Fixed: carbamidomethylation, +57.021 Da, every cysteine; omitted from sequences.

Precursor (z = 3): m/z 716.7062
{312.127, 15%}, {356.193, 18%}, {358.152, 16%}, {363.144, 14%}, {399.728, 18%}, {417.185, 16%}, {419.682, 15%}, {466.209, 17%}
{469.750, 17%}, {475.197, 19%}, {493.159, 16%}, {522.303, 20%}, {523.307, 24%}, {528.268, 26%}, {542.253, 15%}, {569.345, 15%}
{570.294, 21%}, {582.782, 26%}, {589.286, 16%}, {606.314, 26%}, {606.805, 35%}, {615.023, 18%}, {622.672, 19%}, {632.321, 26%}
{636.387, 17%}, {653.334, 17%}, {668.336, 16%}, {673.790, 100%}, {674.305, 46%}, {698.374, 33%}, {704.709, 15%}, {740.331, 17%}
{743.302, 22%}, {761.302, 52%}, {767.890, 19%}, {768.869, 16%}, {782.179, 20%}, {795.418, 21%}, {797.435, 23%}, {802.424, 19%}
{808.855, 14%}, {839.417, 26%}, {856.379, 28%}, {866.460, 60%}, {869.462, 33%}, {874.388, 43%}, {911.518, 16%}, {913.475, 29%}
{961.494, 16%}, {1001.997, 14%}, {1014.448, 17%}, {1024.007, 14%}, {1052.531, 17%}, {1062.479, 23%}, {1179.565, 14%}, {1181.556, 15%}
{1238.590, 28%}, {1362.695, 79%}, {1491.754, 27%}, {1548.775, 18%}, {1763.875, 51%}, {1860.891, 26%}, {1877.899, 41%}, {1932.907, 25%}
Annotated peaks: [(522.30, "y4"), (795.42, "y6"), (866.46, "y7"), (1052.53, "y9"), (1181.56, "y10"), (1238.59, "y11"), (698.37, "b6"), (797.44, "b7"), (606.31, "b11++"), (1860.89, "b17"), (582.78, "y10-NH3++"), (668.34, "b13-H2O++")]
Sequence: LNPHVHVIGEDAACIAYIR, 0.99
Molecular formula: C95H150N28O27S
Error: +1.0 ppm
Backbone bonds with an ion: 10 of 18
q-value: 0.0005
Cleavage: one end was not made by the enzyme
Residues whose order the peaks leave open: L1-H6, C14-I15, A16-Y17, I18-R19

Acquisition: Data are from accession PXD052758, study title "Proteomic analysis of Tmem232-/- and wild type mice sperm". This one is from Mus musculus. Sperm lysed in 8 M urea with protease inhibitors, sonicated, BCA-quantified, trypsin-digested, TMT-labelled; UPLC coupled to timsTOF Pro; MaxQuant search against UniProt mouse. The sample: material: sperm from caudal epididymis; time: 8 weeks old; multiplexed genotypes: Tmem232 knockout and wild type. Proteolysis: trypsin. Instrument: timsTOF Pro. These are deconvoluted peaks, so an ion of higher charge, the precursor included, can appear at its 1+ m/z.